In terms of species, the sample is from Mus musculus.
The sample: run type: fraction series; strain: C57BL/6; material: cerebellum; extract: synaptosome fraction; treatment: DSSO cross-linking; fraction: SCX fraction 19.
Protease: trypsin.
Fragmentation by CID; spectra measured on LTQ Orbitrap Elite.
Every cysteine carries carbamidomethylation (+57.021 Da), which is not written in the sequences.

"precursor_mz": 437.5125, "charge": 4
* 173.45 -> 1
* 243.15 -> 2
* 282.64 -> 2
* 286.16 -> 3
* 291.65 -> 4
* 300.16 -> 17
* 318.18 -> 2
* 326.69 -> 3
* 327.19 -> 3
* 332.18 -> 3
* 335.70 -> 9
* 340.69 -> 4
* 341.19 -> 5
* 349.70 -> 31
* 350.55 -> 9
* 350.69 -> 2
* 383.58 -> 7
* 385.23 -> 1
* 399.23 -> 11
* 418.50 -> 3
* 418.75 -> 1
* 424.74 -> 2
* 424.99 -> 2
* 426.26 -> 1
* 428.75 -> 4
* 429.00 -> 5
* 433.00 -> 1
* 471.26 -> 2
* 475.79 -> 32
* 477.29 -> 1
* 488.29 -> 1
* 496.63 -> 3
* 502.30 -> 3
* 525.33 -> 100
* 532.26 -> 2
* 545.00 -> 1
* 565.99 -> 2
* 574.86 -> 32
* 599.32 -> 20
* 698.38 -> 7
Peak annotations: [(475.79, "y9²⁺"), (525.33, "y10²⁺ +V"), (350.55, "y10³⁺"), (574.86, "y11²⁺ +V"), (383.58, "y11³⁺"), (426.26, "y12³⁺ +Q"), (502.30, "y14³⁺ +LD"), (545.00, "y15³⁺ +K"), (243.15, "b2 +NK"), (471.26, "b4 +LD"), (599.32, "b5 +Q"), (300.16, "b5²⁺"), (698.38, "b6 +V"), (349.70, "b6²⁺"), (399.23, "b7²⁺ +V"), (291.65, "b5-NH3²⁺"), (340.69, "b6-H2O²⁺"), (341.19, "b6-NH3²⁺")]
Proposed peptide: NKLDQVVIHVGALNVK, 90%
Mods: none; Elemental formula: C78H135N23O22; Theoretical neutral mass: 1746.0152 Da; Precursor mass error: +3.3 ppm; Matched intensity: 84%; Cleavages seen: 6 of 15; Residues the ladder does not order: L3-D4, I8-K16